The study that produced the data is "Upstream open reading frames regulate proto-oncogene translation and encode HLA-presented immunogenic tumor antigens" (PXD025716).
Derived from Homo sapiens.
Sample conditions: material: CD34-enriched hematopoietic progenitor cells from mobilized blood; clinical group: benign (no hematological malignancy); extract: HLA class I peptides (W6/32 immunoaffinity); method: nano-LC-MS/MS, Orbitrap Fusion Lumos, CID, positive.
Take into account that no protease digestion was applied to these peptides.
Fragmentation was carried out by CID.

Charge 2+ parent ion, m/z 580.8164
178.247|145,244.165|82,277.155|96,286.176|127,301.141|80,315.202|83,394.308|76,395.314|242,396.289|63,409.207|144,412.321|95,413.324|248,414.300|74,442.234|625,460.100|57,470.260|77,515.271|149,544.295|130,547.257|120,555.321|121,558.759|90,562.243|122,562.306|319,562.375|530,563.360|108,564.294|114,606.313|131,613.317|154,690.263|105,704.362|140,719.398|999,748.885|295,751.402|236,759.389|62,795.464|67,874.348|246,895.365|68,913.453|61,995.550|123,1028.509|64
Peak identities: y3+ at 442.234, y4+ at 555.321, b2+ at 277.155, b5+ at 606.313, b6+ at 719.398, b8+ at 995.550
Rank 1: IYTDIIYIF
Assignment confidence: 0.98
Modifications: none
Elemental formula: C59H85N9O15
Theoretical neutral mass: 1159.6165 Da
Precursor mass error: +1.5 ppm
Explained intensity: 31%
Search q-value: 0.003
Observed mass: 1159.618 Da